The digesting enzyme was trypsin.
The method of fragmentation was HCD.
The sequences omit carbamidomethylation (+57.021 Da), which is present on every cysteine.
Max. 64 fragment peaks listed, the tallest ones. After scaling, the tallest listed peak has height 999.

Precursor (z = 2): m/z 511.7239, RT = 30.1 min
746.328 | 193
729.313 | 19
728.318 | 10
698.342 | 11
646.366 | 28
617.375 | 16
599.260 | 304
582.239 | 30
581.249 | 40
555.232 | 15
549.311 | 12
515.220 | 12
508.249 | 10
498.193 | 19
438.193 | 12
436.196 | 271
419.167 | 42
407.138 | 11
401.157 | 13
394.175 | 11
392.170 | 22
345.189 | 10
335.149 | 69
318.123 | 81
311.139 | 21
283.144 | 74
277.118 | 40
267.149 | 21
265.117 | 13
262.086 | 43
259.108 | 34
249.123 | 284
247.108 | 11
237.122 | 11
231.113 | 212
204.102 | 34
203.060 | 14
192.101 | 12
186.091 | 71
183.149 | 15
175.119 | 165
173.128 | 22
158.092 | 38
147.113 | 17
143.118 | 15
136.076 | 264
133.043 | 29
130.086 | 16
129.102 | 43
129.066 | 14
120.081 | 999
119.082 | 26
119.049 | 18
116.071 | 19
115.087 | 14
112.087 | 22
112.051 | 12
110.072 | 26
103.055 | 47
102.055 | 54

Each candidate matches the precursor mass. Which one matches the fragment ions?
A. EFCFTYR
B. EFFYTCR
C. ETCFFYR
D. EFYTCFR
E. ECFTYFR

Option B: EFFYTCR. b and y ions that find a matching peak: 3 for A, 6 for B, 1 for C, 3 for D and 1 for E.

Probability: 99%
Assigned peaks:
- 102.06: a1
- 112.09: imm(R-NH3)
- 120.08: imm(F)
- 133.04: imm(C(cam))
- 136.08: imm(Y)
- 158.09: y1-NH3
- 175.12: y1
- 237.12: YT-CO internal
- 247.11: YT-H2O internal
- 249.12: a2
- 259.11: b2-H2O
- 262.09: TC internal
- 265.12: YT internal
- 277.12: b2
- 283.14: FY-CO internal
- 311.14: FY internal
- 318.12: y2-NH3
- 335.15: y2
- 419.17: y3-NH3
- 436.20: y3
- 438.19: y6-H2O++
- 581.25: y4-H2O
- 582.24: y4-NH3
- 599.26: y4
- 728.32: y5-H2O
- 746.33: y5